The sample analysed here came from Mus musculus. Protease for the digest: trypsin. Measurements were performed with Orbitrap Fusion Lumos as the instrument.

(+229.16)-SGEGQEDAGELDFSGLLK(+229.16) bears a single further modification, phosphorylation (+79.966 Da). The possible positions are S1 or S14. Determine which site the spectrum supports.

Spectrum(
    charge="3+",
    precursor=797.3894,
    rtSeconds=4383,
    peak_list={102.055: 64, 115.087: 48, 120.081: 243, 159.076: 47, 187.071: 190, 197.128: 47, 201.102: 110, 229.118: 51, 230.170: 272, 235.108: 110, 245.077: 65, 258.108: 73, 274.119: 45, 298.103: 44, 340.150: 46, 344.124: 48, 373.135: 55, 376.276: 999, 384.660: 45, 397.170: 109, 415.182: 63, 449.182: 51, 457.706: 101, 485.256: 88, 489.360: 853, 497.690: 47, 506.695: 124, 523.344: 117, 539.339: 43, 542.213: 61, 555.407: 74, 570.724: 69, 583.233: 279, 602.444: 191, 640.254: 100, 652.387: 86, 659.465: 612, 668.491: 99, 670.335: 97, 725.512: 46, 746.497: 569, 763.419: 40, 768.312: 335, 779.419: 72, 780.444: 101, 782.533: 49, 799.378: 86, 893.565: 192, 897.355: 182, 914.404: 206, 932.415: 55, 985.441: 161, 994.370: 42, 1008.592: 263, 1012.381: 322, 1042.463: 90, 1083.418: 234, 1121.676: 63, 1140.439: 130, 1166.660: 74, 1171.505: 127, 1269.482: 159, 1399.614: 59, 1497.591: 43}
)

With the modification at S1, the peptide reads (+229.16)-S(+79.97)GEGQEDAGELDFSGLLK(+229.16). A fit to y5 at 746.497, b5 at 768.312 and b7 at 1012.381 is obtained with S1 and not with S14.

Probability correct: 99%
Fragment matches:
376.276  y1
489.360  y2
602.444  y3
659.465  y4
746.497  y5
893.565  y6
1008.592  y7
1121.676  y8
397.170  b1
583.233  b3
640.254  b4
768.312  b5
897.355  b6
1012.381  b7
1083.418  b8
1140.439  b9
1269.482  b10
1497.591  b12
485.256  b3-H3PO4
670.335  b5-H3PO4
799.378  b6-H3PO4
914.404  b7-H3PO4
994.370  b7-H2O
985.441  b8-H3PO4
1042.463  b9-H3PO4
1171.505  b10-H3PO4
1399.614  b12-H3PO4
159.076  int GE-CO
187.071  int GE
229.118  int LD
235.108  int FS
245.077  int ED
258.108  int QE
373.135  int QED
415.182  int GELD
102.055  E immonium
120.081  F immonium
230.170  cleaved tag